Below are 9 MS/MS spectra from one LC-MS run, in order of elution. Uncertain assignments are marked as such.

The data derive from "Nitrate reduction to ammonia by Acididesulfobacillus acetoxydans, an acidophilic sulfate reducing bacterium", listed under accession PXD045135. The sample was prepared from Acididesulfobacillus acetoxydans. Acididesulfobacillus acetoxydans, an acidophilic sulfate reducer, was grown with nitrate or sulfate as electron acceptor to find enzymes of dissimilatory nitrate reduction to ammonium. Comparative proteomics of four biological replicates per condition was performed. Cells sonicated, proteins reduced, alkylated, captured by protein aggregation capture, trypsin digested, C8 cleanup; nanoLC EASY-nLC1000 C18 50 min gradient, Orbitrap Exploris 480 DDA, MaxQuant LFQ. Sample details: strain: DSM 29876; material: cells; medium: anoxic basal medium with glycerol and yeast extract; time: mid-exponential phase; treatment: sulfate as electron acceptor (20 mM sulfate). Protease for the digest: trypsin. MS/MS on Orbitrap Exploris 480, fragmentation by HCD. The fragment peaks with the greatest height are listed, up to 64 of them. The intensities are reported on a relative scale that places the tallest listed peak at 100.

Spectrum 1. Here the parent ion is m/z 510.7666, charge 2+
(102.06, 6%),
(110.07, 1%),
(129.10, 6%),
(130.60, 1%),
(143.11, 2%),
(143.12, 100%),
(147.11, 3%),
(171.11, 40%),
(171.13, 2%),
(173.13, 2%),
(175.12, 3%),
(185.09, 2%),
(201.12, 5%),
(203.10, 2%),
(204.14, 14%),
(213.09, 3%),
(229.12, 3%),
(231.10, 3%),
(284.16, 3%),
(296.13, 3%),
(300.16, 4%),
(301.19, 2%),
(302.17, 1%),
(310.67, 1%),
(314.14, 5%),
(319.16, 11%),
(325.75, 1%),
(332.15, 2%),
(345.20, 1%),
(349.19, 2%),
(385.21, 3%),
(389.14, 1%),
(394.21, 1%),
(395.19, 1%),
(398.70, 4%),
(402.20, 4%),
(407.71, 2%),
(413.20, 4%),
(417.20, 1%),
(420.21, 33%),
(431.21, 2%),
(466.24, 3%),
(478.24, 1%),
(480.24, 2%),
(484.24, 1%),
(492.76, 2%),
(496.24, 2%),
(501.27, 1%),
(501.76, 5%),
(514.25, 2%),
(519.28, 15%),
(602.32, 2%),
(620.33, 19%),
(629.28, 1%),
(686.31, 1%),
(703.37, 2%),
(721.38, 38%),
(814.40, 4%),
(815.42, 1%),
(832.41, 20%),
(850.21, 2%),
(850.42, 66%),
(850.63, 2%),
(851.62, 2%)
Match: AVETTVTDGK (very strong)
Monoisotopic mass: 1019.5135 Da
Backbone bonds with an ion: 8 of 9
Neutral mass: 1019.519 Da
Peak labels: imm(E) at 102.06; y1-H2O at 129.10; a2 at 143.12; y1 at 147.11; b2 at 171.11; internal TV-CO at 173.13; internal TT-H2O at 185.09; internal TV at 201.12; internal TT at 203.10; y2 at 204.14; internal ET-H2O at 213.09; internal VE at 229.12; internal ET at 231.10; internal TTV-H2O at 284.16; b3 at 300.16; internal TTV at 302.17; y6++ at 310.67; internal ETT-H2O at 314.14; y3 at 319.16; internal ETT at 332.15; y4-H2O at 402.20; y8-NH3++ at 417.20; y4 at 420.21; internal VETT at 431.21; y9-H2O++ at 466.24; b5-H2O at 484.24; y5-H2O at 501.27; p-H2O++ at 501.76; y5 at 519.28; y6-H2O at 602.32; y6 at 620.33; y7-H2O at 703.37; y7 at 721.38; y8-H2O at 832.41; y8 at 850.42

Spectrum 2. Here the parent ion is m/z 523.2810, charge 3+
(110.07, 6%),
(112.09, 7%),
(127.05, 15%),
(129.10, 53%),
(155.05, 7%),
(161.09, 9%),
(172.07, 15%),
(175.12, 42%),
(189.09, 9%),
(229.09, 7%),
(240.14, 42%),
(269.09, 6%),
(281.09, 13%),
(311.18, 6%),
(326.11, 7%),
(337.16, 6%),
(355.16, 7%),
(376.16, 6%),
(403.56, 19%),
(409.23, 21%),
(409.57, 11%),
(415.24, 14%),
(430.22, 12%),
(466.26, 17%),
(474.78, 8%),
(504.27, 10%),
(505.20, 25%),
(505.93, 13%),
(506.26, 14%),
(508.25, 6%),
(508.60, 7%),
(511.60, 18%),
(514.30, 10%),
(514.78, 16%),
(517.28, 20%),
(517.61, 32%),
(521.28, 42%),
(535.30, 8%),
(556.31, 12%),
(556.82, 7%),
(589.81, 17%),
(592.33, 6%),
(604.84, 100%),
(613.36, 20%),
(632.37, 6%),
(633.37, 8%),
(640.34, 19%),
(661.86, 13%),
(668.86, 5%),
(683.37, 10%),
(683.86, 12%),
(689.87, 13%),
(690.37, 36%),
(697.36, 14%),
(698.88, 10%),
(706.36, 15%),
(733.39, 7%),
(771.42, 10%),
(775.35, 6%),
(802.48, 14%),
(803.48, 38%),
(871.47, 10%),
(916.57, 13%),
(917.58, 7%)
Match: GNGNPYNRGPRPLR (strong)
Monoisotopic mass: 1566.8128 Da
Backbone bonds with an ion: 5 of 13
Neutral mass: 1566.821 Da
Peak labels: imm(R-NH3) at 112.09; b2-NH3 at 155.05; b2 at 172.07; y1 at 175.12; b3 at 229.09; b4-NH3 at 326.11; y12+++ at 466.26; y8-NH3++ at 474.78; y13+++ at 504.27; p-H2O+++ at 517.28; p-NH3+++ at 517.61; y9-NH3++ at 556.31; y10-NH3++ at 604.84; y10++ at 613.36; y11-NH3++ at 661.86; y12-NH3++ at 690.37; b13++ at 697.36; y12++ at 698.88

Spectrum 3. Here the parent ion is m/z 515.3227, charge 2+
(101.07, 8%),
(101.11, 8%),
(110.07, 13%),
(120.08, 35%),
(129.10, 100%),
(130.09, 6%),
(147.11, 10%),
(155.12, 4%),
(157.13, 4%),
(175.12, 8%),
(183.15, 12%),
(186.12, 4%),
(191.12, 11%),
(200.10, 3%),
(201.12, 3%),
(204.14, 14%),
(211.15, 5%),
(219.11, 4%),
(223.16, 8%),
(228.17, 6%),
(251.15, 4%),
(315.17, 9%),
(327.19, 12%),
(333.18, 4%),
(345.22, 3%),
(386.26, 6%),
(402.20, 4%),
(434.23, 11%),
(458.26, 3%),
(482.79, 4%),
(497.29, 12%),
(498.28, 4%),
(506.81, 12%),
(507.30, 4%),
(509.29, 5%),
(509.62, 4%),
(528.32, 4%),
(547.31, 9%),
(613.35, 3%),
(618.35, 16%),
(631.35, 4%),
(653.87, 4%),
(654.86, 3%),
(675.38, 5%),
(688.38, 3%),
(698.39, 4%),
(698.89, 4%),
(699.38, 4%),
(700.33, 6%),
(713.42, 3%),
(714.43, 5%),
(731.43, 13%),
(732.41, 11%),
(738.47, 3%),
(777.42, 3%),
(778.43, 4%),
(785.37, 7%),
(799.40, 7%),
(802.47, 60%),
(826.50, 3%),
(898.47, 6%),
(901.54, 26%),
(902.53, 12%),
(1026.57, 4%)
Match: KVALALTEGK (very strong)
Monoisotopic mass: 1028.6230 Da
Backbone bonds with an ion: 9 of 9
Neutral mass: 1028.631 Da
Peak labels: a1 at 101.11; y1-H2O at 129.10; y1-NH3 at 130.09; y1 at 147.11; y2-H2O at 186.12; y2 at 204.14; b2-NH3 at 211.15; b2 at 228.17; y3-H2O at 315.17; y3 at 333.18; y4 at 434.23; p-NH3++ at 506.81; y5 at 547.31; y6 at 618.35; y7-H2O at 713.42; y7 at 731.43; y8 at 802.47; b8 at 826.50; y9 at 901.54
Likely also present: FAQAVKVVADHTEK [z=3] - b2 at 219.11; y6 at 700.33; y7 at 799.40; y8 at 898.47; y9 at 1026.57

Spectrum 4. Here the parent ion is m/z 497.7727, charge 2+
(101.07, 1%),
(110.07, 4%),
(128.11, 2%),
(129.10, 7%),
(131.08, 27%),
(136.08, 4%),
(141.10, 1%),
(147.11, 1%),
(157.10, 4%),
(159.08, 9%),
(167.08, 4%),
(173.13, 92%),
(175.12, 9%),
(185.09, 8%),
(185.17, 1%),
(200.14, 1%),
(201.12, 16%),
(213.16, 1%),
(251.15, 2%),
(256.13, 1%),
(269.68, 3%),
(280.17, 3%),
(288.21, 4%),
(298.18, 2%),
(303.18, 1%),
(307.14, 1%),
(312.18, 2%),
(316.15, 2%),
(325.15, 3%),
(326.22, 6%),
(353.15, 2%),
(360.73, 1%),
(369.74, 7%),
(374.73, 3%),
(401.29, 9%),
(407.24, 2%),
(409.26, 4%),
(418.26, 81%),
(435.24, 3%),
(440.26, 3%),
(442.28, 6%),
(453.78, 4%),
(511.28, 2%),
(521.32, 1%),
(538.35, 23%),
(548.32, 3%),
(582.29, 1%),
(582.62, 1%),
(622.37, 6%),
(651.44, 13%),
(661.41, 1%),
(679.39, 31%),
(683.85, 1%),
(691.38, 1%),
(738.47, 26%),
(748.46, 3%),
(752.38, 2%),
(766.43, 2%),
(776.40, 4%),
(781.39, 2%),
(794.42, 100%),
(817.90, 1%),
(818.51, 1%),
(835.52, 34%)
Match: TGIYAAGSVR (weak)
Neutral mass: 993.531 Da
Peak labels: a2 at 131.08; imm(Y) at 136.08; b2 at 159.08; y1 at 175.12

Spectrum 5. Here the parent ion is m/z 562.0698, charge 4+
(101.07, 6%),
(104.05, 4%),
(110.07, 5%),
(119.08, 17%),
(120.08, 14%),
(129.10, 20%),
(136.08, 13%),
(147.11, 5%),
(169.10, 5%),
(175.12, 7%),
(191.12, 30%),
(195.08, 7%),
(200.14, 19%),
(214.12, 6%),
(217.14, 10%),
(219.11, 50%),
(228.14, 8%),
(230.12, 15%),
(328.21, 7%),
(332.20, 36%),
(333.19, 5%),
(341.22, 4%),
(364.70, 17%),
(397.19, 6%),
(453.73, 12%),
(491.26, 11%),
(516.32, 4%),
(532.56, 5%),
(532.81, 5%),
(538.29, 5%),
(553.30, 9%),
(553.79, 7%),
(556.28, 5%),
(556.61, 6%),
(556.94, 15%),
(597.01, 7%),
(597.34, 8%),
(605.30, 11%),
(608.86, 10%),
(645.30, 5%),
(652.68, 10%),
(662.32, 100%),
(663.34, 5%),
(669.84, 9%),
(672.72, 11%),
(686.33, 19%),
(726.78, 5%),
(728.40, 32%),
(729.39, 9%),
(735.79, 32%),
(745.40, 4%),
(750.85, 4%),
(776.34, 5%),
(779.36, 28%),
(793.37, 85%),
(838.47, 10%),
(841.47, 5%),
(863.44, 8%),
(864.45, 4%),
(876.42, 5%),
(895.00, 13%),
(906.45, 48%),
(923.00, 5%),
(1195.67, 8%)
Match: TQNIINTHKPEKLPDEVLR (strong)
Monoisotopic mass: 2244.2226 Da
Backbone bonds with an ion: 8 of 18
Neutral mass: 2244.250 Da
Peak labels: imm(Q) at 101.07; imm(H) at 110.07; y1 at 175.12; b2 at 230.12; y6++ at 364.70; y4 at 516.32; b5-NH3 at 553.30; y15+++ at 597.01; y15+++ iso1 at 597.34; y17+++ at 672.72; y6 at 728.40; y14++ at 838.47; y7 at 841.47; y15++ at 895.00; y10 at 1195.67

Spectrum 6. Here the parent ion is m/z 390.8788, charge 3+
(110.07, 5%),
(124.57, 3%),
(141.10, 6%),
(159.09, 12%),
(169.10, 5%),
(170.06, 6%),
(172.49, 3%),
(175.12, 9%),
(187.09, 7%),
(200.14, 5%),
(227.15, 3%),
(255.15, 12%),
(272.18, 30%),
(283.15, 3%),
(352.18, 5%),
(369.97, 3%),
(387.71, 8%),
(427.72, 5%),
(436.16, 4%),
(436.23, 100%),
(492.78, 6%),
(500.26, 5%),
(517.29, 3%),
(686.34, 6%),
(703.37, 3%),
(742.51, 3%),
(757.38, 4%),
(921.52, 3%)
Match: WIPAWGRER (very strong)
Monoisotopic mass: 1169.6094 Da
Backbone bonds with an ion: 6 of 8
Neutral mass: 1169.615 Da
Peak labels: internal PA-CO at 141.10; imm(W) at 159.09; internal PA at 169.10; y1 at 175.12; a2 at 272.18; y5++ at 352.18; y6++ at 387.71; y7-NH3++ at 427.72; y7++ at 436.23; y8++ at 492.78; y4-NH3 at 500.26; y4 at 517.29; y5-NH3 at 686.34; y5 at 703.37; y6-NH3 at 757.38

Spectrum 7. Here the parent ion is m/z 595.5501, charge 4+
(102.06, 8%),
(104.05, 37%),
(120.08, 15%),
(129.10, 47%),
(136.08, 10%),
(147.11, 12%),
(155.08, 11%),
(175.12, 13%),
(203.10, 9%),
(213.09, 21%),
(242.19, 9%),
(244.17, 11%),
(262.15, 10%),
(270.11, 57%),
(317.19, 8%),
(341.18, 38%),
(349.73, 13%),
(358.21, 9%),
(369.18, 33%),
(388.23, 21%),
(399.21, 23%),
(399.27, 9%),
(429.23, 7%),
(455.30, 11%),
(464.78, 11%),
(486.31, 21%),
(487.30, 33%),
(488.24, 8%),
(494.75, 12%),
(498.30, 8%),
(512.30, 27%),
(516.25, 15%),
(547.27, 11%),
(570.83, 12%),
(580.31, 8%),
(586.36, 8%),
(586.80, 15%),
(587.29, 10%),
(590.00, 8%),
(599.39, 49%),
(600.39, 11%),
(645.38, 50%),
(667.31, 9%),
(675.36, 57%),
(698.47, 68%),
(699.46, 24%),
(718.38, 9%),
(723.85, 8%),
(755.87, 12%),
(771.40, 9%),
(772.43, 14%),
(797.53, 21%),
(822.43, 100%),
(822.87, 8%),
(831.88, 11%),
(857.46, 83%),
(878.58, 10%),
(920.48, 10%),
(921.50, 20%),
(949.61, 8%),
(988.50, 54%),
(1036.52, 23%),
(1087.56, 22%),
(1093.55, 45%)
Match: M[Oxidation]VNIAM[Oxidation]HGHNPVLSEMVVAAAR (moderate); alternatively MVNIAM[Oxidation]HGHNPVLSEM[Oxidation]VVAAAR (very weak); alternatively M[Oxidation]VNIAMHGHNPVLSEM[Oxidation]VVAAAR (very weak)
Neutral mass: 2378.171 Da
Peak labels for the first candidate: imm(E) at 102.06; imm(M) at 104.05; y1 at 175.12; y3 at 317.19; y4 at 388.23; y5 at 487.30; y6 at 586.36; b12++ at 667.31; b13++ at 723.85; b15-H2O++ at 822.87; b15++ at 831.88
Likely also present: IREVFPDMVVLKNPK [z=3] - y1 at 147.11; y2 at 244.17; y3 at 358.21; y4 at 486.31; b4 at 498.30; y5 at 599.39; b5 at 645.38; y7 at 797.53; b7 at 857.46; b8 at 988.50; b9 at 1087.56

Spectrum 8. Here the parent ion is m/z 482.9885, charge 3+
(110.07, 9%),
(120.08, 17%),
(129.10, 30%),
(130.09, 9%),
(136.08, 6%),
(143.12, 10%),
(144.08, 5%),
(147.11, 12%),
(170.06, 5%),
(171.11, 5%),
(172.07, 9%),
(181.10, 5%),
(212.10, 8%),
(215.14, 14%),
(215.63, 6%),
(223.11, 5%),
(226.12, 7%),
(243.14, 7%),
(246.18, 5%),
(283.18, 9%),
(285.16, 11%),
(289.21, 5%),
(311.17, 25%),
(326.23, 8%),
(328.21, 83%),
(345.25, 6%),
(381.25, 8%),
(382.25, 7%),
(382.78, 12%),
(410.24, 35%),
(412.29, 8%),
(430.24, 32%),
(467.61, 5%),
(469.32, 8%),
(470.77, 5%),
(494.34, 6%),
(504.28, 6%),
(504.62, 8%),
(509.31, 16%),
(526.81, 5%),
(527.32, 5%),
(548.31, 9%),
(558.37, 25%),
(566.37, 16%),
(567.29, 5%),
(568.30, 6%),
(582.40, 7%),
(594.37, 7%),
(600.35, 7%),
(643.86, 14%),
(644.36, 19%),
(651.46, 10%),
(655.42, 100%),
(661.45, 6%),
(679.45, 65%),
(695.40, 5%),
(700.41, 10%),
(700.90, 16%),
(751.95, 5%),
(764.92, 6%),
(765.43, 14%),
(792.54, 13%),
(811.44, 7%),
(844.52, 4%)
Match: IGKLPIGIPGGVVVK (very strong)
Monoisotopic mass: 1445.9334 Da
Backbone bonds with an ion: 8 of 14
Neutral mass: 1445.944 Da
Peak labels: y1-H2O at 129.10; y1-NH3 at 130.09; a2 at 143.12; y1 at 147.11; b2 at 171.11; internal PGG at 212.10; y2 at 246.18; internal PGGV at 311.17; y7++ at 328.21; y3 at 345.25; internal LPIG at 381.25; internal PGGVV at 410.24; b4 at 412.29; internal PGGVVV at 509.31; y6 at 558.37; y12-NH3++ at 566.37; a7 at 651.46; y7 at 655.42; b7-H2O at 661.45; b7 at 679.45; b8 at 792.54

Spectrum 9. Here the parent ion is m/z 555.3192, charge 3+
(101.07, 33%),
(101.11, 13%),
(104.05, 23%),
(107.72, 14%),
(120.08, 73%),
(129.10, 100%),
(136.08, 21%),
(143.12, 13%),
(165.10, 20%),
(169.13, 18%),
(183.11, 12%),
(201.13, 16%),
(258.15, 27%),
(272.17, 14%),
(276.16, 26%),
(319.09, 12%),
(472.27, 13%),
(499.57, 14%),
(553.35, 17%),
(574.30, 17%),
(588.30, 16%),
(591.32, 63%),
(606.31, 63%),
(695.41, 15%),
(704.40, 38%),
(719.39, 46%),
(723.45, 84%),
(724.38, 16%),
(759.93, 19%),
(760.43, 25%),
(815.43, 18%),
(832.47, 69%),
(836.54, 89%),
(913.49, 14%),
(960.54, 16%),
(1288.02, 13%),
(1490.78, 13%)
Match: KAYDLLQIISKDEK (strong)
Monoisotopic mass: 1662.9192 Da
Backbone bonds with an ion: 6 of 13
Neutral mass: 1662.936 Da
Peak labels: imm(Q) at 101.07; a1 at 101.11; y1-H2O at 129.10; imm(Y) at 136.08; b2-NH3 at 183.11; internal IS at 201.13; y2-H2O at 258.15; y2 at 276.16; y5-H2O at 588.30; b5 at 591.32; y5 at 606.31; b6 at 704.40; y6 at 719.39; b7-NH3 at 815.43; b7 at 832.47; y8 at 960.54